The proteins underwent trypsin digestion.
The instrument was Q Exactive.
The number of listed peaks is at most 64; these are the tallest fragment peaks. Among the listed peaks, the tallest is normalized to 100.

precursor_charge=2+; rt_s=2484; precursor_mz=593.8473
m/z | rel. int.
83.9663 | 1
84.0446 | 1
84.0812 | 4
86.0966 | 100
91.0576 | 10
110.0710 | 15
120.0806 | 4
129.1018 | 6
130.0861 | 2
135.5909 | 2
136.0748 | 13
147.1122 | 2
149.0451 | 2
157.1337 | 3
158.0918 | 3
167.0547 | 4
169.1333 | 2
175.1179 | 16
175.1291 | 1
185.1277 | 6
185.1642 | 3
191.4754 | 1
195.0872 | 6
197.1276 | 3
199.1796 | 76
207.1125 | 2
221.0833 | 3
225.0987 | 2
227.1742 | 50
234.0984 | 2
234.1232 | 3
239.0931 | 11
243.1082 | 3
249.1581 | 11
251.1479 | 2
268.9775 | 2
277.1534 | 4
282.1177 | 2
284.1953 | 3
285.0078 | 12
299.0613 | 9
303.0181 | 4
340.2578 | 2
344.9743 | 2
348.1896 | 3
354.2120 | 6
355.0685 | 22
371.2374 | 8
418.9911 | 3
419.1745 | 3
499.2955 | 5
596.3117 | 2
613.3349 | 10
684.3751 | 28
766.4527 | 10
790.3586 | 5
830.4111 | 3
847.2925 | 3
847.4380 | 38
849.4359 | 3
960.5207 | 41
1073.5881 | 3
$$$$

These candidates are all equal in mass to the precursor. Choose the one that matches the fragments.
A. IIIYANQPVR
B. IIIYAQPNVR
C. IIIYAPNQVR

It's A: IIIYANQPVR. Totals of matched b and y ions: 9 for A, 7 for B and 7 for C.

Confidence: confident, 99%
Annotation:
mz,ion
175.1179,y1+
371.2374,y3+
499.2955,y4+
613.3349,y5+
684.3751,y6+
847.4380,y7+
960.5207,y8+
227.1742,b2+
340.2578,b3+
158.0918,y1-NH3+
354.2120,y3-NH3+
596.3117,y5-NH3+
830.4111,y7-NH3+
199.1796,a2+
169.1333,internal-PV-CO
197.1276,internal-PV
243.1082,internal-NQ
249.1581,internal-IY-CO
277.1534,internal-IY
348.1896,internal-IYA
84.0446,imm Q-NH3
86.0966,imm L/I
136.0748,imm Y